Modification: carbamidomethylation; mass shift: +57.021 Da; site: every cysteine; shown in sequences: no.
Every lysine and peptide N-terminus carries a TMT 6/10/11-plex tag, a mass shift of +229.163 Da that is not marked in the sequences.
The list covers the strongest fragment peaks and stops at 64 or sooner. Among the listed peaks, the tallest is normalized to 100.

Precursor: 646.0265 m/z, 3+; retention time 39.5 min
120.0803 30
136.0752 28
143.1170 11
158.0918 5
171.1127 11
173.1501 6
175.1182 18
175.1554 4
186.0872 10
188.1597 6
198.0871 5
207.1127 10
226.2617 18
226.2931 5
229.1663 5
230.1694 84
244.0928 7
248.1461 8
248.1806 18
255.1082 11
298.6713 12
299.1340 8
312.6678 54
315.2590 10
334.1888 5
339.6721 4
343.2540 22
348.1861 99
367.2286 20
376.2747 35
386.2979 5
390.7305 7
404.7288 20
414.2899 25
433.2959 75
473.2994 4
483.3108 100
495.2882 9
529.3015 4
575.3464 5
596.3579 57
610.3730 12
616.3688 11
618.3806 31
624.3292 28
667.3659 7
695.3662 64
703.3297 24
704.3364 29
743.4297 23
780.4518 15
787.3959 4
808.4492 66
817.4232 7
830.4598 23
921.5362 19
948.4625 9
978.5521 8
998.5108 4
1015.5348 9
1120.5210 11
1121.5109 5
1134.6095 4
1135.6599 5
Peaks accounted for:
  376.27 y1 +K
  433.30 y2 +G
  596.36 y3 +Y
  743.43 y4 +F
  830.46 y5 +S
  1015.53 y7 +GQ
  367.23 b1 +H
  495.29 b2 +Q
  248.15 b2^2
  624.33 b3 +E
  312.67 b3^2
  695.37 b4 +A
  348.19 b4^2
  808.45 b5 +L
  404.73 b5^2
  921.54 b6 +I
  978.55 b7 +G
  998.51 y7-NH3
  339.67 b4-NH3^2
  667.37 a4
  780.45 a5
  143.12 int(IG-CO)
  158.09 int(GQ-CO)
  171.11 int(IG)
  186.09 int(GQ)
  120.08 imm F
  136.08 imm Y
  230.17 tag ion
Candidate: HQEALIGQSFYGK [almost certain]
Modifications: only the fixed ones
Calculated mass: 1935.0620 Da
Intensity explained: 64%
Bond coverage: 12 of 12
Protein: Protein DOP1B (DOP1B, Q9Y3R5)
Position in protein: 1285-1297
Taxon: Homo sapiens

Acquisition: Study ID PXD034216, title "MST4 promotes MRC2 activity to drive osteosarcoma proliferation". The sample analysed here came from Homo sapiens. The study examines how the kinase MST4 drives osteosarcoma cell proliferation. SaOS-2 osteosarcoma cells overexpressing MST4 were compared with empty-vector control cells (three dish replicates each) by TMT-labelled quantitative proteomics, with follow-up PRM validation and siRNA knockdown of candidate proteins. Sample conditions: strain: SaOS-2; material: osteosarcoma cells; tmt mix: MST4 overexpression and empty vector control, three replicates each. The peptides result from digestion with trypsin. Spectra from Orbitrap Fusion, fragmentation method HCD.